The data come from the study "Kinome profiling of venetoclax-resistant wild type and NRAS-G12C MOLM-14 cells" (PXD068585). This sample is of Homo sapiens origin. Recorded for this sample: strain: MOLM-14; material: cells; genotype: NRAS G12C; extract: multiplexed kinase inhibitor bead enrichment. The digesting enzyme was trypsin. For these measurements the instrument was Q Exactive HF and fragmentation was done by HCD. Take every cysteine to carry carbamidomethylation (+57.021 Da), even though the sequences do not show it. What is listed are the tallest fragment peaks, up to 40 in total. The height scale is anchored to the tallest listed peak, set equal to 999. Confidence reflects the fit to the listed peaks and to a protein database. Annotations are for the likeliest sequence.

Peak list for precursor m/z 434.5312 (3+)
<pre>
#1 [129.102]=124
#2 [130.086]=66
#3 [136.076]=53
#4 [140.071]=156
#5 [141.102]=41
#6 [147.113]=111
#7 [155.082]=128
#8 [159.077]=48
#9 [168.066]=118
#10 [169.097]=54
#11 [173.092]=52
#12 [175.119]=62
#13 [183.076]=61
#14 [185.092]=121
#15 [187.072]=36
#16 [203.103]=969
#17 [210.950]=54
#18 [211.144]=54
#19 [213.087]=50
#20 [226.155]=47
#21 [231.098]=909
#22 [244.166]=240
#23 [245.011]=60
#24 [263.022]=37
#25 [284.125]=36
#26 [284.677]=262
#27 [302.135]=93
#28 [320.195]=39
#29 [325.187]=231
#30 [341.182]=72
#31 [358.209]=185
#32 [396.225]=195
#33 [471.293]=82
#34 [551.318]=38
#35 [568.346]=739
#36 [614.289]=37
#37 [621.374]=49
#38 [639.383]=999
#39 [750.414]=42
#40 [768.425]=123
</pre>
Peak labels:
y1: 147.113
y5: 614.289
y1-H2O: 129.102
y1-NH3: 130.086
b2-H2O: 183.076
a2: 173.092
Putative IDs: {"EAQDMLNHSEK": "possible"}
Precursor neutral mass: 1300.572 Da